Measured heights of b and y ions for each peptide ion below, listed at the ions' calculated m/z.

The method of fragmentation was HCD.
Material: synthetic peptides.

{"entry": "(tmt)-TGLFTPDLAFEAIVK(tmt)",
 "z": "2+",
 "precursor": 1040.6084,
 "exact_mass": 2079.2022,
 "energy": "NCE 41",
 "peak_list": [[331.218,26,"b1"],[376.276,93,"y1"],[388.239,52,"b2"],[475.344,44,"y2"],[501.323,94,"b3"],[588.428,22,"y3"],[648.392,100,"b4"],[659.465,25,"y4"],[749.440,73,"b5"],[788.508,13,"y5"],[935.576,12,"y6"],[961.519,46,"b7"],[1006.613,11,"y7"],[1074.603,13,"b8"],[1145.640,11,"b9"],[1331.777,15,"y10"]]}

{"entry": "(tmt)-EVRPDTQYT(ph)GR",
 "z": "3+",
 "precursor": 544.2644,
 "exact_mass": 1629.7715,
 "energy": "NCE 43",
 "peak_list": [[175.119,74,"y1"],[232.140,26,"y2"],[307.695,22,"b3++"],[359.213,48,"b1"],[413.735,100,"b5++"],[458.281,32,"b2"],[464.258,16,"b6++"],[528.288,22,"b7++"],[805.324,5,"y6"]]}

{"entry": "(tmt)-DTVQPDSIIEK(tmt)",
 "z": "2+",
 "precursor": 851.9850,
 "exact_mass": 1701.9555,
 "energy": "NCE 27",
 "peak_list": [[345.197,29,"b1"],[376.276,38,"y1"],[446.245,22,"b2"],[505.318,24,"y2"],[515.803,1,"y7++"],[545.313,46,"b3"],[579.832,1,"y8++"],[618.402,19,"y3"],[629.366,1,"y9++"],[673.372,100,"b4"],[731.486,4,"y4"],[770.425,2,"b5"],[818.518,46,"y5"],[885.452,35,"b6"],[933.545,3,"y6"],[972.484,4,"b7"],[1030.598,61,"y7"],[1085.568,7,"b8"],[1158.657,14,"y8"],[1198.652,6,"b9"],[1257.725,4,"y9"],[1327.694,8,"b10"],[1358.773,6,"y10"]]}

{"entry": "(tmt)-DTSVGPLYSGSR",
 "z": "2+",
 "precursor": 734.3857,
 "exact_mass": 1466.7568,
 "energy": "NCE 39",
 "peak_list": [[175.119,43,"y1"],[262.151,4,"y2"],[319.172,13,"y3"],[345.197,85,"b1"],[406.204,14,"y4"],[446.245,26,"b2"],[533.277,64,"b3"],[569.268,16,"y5"],[632.345,41,"b4"],[682.352,4,"y6"],[689.367,100,"b5"],[779.405,21,"y7"],[786.419,10,"b6"],[836.426,55,"y8"],[899.504,49,"b7"],[935.495,18,"y9"],[1022.527,26,"y10"],[1062.567,9,"b8"],[1123.574,76,"y11"],[1149.599,8,"b9"],[1206.620,4,"b10"],[1293.652,17,"b11"]]}

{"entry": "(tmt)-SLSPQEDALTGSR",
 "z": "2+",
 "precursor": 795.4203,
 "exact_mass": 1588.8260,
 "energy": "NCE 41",
 "peak_list": [[175.119,33,"y1"],[262.151,5,"y2"],[317.202,70,"b1"],[319.172,11,"y3"],[360.188,2,"y7++"],[420.220,11,"y4"],[430.286,45,"b2"],[517.318,78,"b3"],[533.304,8,"y5"],[604.341,100,"y6"],[719.368,18,"y7"],[742.430,13,"b5"],[848.411,7,"y8"],[871.472,5,"b6"],[976.469,4,"y9"],[986.499,33,"b7"],[1057.536,16,"b8"],[1073.522,32,"y10"],[1160.554,15,"y11"],[1170.620,3,"b9"],[1273.638,8,"y12"]]}

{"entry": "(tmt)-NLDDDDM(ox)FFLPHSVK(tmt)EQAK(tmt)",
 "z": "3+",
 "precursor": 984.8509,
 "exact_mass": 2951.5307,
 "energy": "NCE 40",
 "peak_list": [[344.213,53,"b1"],[376.276,67,"y1"],[447.313,18,"y2"],[457.297,28,"b2"],[572.324,49,"b3"],[575.371,17,"y3"],[624.390,17,"y7++"],[687.351,31,"b4"],[692.919,10,"y8++"],[704.414,22,"y4"],[741.446,48,"y9++"],[802.378,33,"b5"],[917.405,100,"b6"],[1061.672,22,"y5"],[1064.440,18,"b7"],[1160.740,12,"y6"],[1247.772,27,"y7"],[1481.884,15,"y9"]]}

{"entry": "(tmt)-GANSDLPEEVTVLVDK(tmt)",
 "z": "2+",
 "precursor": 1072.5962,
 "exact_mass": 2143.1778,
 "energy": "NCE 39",
 "peak_list": [[287.192,5,"b1"],[358.229,7,"b2"],[376.276,59,"y1"],[472.272,12,"b3"],[491.303,17,"y2"],[559.304,5,"b4"],[590.371,15,"y3"],[674.331,100,"b5"],[703.455,16,"y4"],[787.415,40,"b6"],[802.524,4,"y5"],[903.571,8,"y6"],[1002.640,6,"y7"],[1013.510,5,"b8"],[1131.682,2,"y8"],[1142.553,10,"b9"],[1241.621,6,"b10"],[1260.725,2,"y9"],[1342.669,4,"b11"],[1357.778,14,"y10"],[1441.737,3,"b12"],[1470.862,5,"y11"],[1554.821,2,"b13"],[1768.917,2,"b15"]]}

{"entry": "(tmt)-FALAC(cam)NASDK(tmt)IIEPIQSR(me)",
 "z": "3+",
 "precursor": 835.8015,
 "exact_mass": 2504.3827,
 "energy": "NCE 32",
 "peak_list": [[189.135,14,"y1"],[276.167,2,"y2"],[377.239,23,"b1"],[404.225,3,"y3"],[448.276,21,"b2"],[561.360,19,"b3"],[614.362,40,"y5"],[632.397,13,"b4"],[663.919,100,"y9++"],[721.432,8,"y10++"],[743.405,15,"y6"],[764.948,10,"y11++"],[768.916,25,"b10++"],[792.428,7,"b5"],[800.467,7,"y12++"],[825.458,40,"b11++"],[856.489,19,"y7"],[857.488,12,"y13++"],[882.000,26,"b12++"],[906.471,6,"b6"],[937.504,10,"y14++"],[946.521,49,"b13++"],[969.573,7,"y8"],[973.022,18,"y15++"],[977.508,5,"b7"],[995.048,3,"b14++"],[1029.564,12,"y16++"],[1051.590,10,"b15++"],[1064.540,3,"b8"],[1065.083,20,"y17++"],[1115.619,4,"b16++"],[1159.135,4,"b17++"],[1179.567,27,"b9"],[1528.890,2,"y11"]]}

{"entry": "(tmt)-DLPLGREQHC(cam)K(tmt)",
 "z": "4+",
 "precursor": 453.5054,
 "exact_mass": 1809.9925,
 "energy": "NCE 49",
 "peak_list": [[337.186,3,"y3++"],[345.197,100,"b1"],[376.276,28,"y1"],[441.274,11,"b6++"],[458.281,55,"b2"],[505.795,5,"b7++"],[536.306,25,"y2"],[555.334,3,"b3"],[569.825,4,"b8++"],[572.298,3,"y7++"],[668.418,4,"b4"],[673.365,3,"y3"],[677.367,1,"y9++"],[725.440,3,"b5"]]}